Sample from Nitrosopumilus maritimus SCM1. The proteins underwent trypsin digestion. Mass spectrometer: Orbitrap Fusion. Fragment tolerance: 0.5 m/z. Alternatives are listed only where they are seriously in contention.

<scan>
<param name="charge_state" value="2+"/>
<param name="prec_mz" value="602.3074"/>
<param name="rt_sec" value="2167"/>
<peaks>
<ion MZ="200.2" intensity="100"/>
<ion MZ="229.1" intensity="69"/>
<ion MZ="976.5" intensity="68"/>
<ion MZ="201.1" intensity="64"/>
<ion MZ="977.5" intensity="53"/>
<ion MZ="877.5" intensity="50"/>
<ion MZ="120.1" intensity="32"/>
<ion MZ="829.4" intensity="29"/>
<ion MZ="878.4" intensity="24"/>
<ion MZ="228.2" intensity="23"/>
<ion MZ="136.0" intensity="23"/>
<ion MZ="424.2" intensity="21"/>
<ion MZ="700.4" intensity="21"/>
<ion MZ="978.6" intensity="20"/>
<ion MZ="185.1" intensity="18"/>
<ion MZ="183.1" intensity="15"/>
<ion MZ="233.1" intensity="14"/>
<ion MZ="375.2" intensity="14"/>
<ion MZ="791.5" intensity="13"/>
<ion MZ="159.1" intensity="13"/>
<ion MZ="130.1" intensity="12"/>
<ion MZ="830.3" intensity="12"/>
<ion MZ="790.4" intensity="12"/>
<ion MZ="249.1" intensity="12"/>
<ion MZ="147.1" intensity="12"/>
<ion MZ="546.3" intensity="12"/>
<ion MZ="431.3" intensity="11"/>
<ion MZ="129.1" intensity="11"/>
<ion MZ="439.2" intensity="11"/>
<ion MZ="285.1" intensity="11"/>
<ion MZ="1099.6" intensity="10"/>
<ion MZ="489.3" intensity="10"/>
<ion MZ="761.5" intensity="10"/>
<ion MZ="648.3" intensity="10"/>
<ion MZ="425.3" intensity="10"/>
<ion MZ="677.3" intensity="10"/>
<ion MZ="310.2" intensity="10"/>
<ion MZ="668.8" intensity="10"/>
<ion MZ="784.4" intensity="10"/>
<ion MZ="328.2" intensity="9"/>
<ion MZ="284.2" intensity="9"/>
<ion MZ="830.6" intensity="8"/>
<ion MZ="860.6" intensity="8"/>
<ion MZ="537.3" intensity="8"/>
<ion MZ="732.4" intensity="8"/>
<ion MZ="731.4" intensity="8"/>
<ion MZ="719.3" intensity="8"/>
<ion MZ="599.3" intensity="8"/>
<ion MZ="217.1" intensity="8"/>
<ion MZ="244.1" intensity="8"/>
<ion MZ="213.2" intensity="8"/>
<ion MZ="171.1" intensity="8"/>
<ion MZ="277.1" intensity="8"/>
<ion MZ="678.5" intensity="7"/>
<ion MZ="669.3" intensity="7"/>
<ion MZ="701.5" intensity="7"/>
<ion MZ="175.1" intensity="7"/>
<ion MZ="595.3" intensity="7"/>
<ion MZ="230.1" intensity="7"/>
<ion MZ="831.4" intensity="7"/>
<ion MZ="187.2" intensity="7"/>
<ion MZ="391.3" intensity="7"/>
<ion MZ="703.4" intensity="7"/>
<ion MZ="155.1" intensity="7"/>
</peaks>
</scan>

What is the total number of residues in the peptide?
9 residues long.

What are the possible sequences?
NLFEYINYK
Reliability: very strong

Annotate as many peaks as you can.
147.1,y1
310.2,y2
424.2,y3
537.3,y4
700.4,y5
829.4,y6
976.5,y7
228.2,b2
375.2,b3
129.1,y1-H2O
130.1,y1-NH3
877.5,b7-NH3
200.2,a2
120.1,immonium F
136.0,immonium Y
701.5,y5 isotope
830.3,y6 isotope
878.4,b7-NH3 isotope
977.5,y7 isotope

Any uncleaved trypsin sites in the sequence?
Missed sites: 0.

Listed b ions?
b2 and b3.

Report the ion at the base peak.
What appears at m/z 200.2 is a2, namely the first 2 residues (NL), charge 1+, minus CO.

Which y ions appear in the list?
y1, y2, y3, y4, y5, y6 and y7.